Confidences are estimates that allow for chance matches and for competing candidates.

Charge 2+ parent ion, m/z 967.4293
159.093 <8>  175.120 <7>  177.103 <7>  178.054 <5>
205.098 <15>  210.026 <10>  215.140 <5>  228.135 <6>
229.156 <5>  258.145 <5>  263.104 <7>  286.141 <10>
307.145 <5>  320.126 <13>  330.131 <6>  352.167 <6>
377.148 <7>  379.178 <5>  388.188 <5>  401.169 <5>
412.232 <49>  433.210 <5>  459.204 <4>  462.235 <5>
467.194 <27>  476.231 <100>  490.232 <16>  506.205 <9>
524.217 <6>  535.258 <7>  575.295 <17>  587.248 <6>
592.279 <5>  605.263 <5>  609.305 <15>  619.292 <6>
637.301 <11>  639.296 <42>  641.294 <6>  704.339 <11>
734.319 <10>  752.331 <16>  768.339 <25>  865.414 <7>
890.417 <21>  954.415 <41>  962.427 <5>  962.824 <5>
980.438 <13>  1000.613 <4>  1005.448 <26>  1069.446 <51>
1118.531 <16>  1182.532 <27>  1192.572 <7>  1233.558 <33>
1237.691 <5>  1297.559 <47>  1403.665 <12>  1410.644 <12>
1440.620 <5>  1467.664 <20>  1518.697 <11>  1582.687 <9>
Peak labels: {"175.120": "y1 +R", "379.178": "y3 +GM[Oxidation]", "476.231": "y4 +P", "639.296": "y5 +Y", "768.339": "y6 +E", "954.415": "y7 +W", "1069.446": "y8 +D", "1182.532": "y9 +L", "1297.559": "y10 +D", "1410.644": "y11 +L", "1467.664": "y12 +G", "1582.687": "y13 +D", "205.098": "b2 +FG", "352.167": "b3 +F", "467.194": "b4 +D", "524.217": "b5 +G", "637.301": "b6 +L", "752.331": "b7 +D", "865.414": "b8 +L", "980.438": "b9 +D", "412.232": "y4-CH4SO", "459.204": "y4-NH3", "575.295": "y5-CH4SO", "704.339": "y6-CH4SO", "890.417": "y7-CH4SO", "1005.448": "y8-CH4SO", "1118.531": "y9-CH4SO", "1233.558": "y10-CH4SO", "1403.665": "y12-CH4SO", "1518.697": "y13-CH4SO", "506.205": "b5-H2O", "619.292": "b6-H2O", "962.427": "b9-H2O", "1440.620": "b12-H2O", "177.103": "a2", "609.305": "a6", "263.104": "internal FD", "286.141": "internal DGL", "320.126": "internal GFD", "377.148": "internal GFDG", "401.169": "internal DGLD", "433.210": "internal FDGL", "159.093": "immonium W"}
Hits:
1. FGFDGLDLDWEYPGM[Oxidation]R	0.95
Modifications: oxidation on M15 | Chemical formula: C89H120N20O27S | Precursor mass error: +4.5 ppm | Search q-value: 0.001 | Observed mass: 1932.844 Da

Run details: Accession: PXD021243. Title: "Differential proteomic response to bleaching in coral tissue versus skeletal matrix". The study compares how the proteome of coral tissue and skeletal matrix of Montipora capitata responds to thermal bleaching. Colonies were split into clonal halves kept at ambient (about 25 °C) or raised (about 30 °C) temperature. The runs deposited here are skeletal matrix samples from non-bleached corals. The peptides result from digestion with trypsin. These are HCD spectra acquired on Q Exactive.